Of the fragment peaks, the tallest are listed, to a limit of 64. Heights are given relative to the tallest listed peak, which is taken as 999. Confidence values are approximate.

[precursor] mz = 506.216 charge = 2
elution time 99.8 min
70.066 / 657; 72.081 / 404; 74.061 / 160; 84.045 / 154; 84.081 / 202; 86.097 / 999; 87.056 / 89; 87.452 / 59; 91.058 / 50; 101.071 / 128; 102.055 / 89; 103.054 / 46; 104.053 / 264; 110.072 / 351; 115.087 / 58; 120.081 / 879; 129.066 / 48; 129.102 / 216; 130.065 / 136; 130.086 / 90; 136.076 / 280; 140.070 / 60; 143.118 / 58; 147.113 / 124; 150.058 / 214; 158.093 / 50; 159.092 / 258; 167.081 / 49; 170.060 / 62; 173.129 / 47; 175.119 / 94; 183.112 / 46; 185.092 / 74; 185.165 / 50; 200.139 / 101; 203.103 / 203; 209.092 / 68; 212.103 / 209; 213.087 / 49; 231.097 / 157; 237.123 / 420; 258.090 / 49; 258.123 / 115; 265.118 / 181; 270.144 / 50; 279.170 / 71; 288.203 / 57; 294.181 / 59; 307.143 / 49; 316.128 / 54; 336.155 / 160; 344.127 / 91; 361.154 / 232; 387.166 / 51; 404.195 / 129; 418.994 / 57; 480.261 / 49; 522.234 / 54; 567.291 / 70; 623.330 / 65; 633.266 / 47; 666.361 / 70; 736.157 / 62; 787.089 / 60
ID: TYAWEPNM
Posterior probability: 0.99
Chemical formula: C46H62N10O14S
Share of listed intensity explained: 35%
Backbone bonds with an ion: 5 of 7
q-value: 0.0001
Peak labels: 150.058 is y1+, 361.154 is y3+, 265.118 is b2+, 336.155 is b3+, 522.234 is b4+, 344.127 is y3-NH3+, 633.266 is b5-H2O+, 74.061 is a1+, 237.123 is a2+, 387.166 is int AWE, 70.066 is imm(P), 84.045 is imm(E-H2O), 87.056 is imm(N), 102.055 is imm(E), 104.053 is imm(M), 136.076 is imm(Y), 159.092 is imm(W)

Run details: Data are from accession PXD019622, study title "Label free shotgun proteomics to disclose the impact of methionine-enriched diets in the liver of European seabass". The sample was taken from Dicentrarchus labrax. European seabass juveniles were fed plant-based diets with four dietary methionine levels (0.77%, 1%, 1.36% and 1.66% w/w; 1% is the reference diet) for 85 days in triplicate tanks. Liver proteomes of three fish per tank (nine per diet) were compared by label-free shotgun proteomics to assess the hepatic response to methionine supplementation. Digested with trypsin. The mass spectrometer used for acquisition was Q Exactive.